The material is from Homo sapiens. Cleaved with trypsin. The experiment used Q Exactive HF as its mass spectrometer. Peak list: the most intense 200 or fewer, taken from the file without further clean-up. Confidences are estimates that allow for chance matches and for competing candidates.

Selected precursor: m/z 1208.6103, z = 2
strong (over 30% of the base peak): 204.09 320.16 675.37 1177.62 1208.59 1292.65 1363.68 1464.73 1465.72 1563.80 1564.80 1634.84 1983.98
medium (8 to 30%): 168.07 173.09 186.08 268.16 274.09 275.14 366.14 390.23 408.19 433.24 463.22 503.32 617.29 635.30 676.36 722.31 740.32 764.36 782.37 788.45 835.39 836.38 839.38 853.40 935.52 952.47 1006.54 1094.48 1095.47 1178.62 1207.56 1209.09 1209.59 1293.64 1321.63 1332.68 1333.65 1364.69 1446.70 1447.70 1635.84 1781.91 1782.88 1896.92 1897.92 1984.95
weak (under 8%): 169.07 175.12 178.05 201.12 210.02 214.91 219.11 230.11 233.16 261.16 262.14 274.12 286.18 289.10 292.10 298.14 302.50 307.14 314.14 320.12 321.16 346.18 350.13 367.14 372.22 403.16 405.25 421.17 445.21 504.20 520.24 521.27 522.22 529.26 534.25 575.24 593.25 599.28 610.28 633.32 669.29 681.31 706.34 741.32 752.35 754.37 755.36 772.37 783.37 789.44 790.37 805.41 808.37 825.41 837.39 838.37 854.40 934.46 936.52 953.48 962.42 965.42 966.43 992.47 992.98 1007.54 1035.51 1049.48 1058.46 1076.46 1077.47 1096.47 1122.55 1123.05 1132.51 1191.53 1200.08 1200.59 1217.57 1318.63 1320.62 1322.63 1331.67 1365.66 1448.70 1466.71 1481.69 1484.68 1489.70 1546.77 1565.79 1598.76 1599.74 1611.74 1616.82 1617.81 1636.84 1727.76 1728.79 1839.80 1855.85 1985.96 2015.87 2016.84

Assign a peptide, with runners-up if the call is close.
TAFISDFAVTADGNAFIGDIKDK (prob. 99%)

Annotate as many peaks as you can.
y2 (262.14), y3 (390.23), y4 (503.32), y6 (675.37), y7 (788.45), y8 (935.52), y9 (1006.54), y11 (1177.62), y12 (1292.65), y13 (1363.68), y14 (1464.73), y15 (1563.80), y16 (1634.84), y17 (1781.91), y18 (1896.92), y19 (1983.98), y21^2+ (1122.55), b2 (173.09), b3 (320.16), b4 (433.24), b6 (635.30), b7 (782.37), b8 (853.40), b9 (952.47), b15 (1481.69), y3-H2O (372.22), y14-H2O (1446.70), y15-NH3 (1546.77), y16-H2O (1616.82), b6-H2O (617.29), b7-H2O (764.36), b8-H2O (835.39), b9-H2O (934.46), b10-H2O (1035.51), b16-NH3 (1611.74), a4 (405.25), a8 (825.41), p-NH3^2+ (1200.08), int IS (201.12), int AF (219.11), int FI-CO (233.16), int FI (261.16), int SDF (350.13), int FISD (463.22), b3 iso1 (321.16), y6 iso1 (676.36), b7 iso1 (783.37), y7 iso1 (789.44), b8 iso1 (854.40), y8 iso1 (936.52), b9 iso1 (953.48), y9 iso1 (1007.54), y21^2+ iso1 (1123.05), y11 iso1 (1178.62), p-NH3^2+ iso1 (1200.59), y12 iso1 (1293.64), y13 iso1 (1364.69), y14-H2O iso1 (1447.70), y14-H2O iso2 (1448.70), y14 iso1 (1465.72), y15 iso1 (1564.80), y16-H2O iso1 (1617.81), y16 iso1 (1635.84), y16 iso2 (1636.84), y18 iso1 (1897.92)

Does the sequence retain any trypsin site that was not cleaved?
missed=1; after K21.

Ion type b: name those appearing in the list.
b2, b3, b4, b6, b7, b8, b9 and b15.

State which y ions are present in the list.
y2, y3, y4, y6, y7, y8, y9, y11, y12, y13, y14, y15, y16, y17, y18, y19 and y21.

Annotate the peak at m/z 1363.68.
At m/z 1363.68: y13, corresponding to the last 13 residues (ADGNAFIGDIKDK), charge 1+.